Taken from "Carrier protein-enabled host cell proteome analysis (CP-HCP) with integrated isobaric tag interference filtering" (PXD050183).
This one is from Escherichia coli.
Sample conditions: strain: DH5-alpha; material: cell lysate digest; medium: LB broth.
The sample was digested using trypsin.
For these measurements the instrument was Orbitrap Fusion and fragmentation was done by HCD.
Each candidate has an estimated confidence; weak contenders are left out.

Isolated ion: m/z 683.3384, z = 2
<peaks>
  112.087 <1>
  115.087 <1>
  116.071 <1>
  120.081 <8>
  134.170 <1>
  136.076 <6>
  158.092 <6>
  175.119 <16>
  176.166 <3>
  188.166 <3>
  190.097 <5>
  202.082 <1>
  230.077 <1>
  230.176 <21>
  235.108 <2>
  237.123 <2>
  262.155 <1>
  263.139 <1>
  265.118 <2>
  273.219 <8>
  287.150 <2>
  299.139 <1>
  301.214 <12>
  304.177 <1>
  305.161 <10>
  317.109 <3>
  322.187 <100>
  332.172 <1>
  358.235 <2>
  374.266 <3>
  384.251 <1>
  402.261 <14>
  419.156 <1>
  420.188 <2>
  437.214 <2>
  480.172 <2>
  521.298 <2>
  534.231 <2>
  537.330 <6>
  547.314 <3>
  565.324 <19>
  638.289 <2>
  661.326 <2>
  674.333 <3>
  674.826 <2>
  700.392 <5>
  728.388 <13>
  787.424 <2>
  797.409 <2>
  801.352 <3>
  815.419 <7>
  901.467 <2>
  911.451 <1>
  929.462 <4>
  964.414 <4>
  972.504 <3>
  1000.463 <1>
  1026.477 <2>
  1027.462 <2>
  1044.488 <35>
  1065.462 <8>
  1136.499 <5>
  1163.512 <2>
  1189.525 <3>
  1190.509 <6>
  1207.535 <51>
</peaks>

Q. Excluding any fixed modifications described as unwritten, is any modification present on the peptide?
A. Modified: yes (a TMT 6/10/11-plex tag on the N-terminus).

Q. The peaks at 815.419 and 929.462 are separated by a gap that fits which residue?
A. It works out to 114.043, which fits asparagine (N) (residue mass 114.043).

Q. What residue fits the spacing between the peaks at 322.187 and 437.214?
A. They sit 115.027 apart, and that matches aspartate (D) (residue mass 115.027).

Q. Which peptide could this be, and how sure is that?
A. [TMT6plex]-ATYYSNDFR
Match confidence: 0.99

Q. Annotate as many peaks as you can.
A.
- immonium R-17, 112.087
- immonium F, 120.081
- immonium Y, 136.076
- y1-17, 158.092
- y1, 175.119
- SN internal, 202.082
- ND internal, 230.077
- TY-28 internal, 237.123
- TY internal, 265.118
- y2-18, 304.177
- y2-17, 305.161
- SND internal, 317.109
- y2, 322.187
- y3-17, 420.188
- y3, 437.214
- YSND internal, 480.172
- y4-17, 534.231
- a3, 537.330
- b3-18, 547.314
- b3, 565.324
- y5, 638.289
- parent-18(2+), 674.333
- parent-17(2+), 674.826
- b4, 728.388
- a5, 787.424
- b5-18, 797.409
- y6, 801.352
- b5, 815.419
- a6, 901.467
- b6-18, 911.451
- b6, 929.462
- y7, 964.414
- b7-18, 1026.477
- b7-17, 1027.462
- b7, 1044.488
- y8, 1065.462

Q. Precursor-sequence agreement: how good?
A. Error +4.3 ppm vs. calculated m/z 683.3355.

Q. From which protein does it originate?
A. Elongation factor P (efp, P0A6N6), residues 2 to 10.

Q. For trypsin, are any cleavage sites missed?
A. There are none.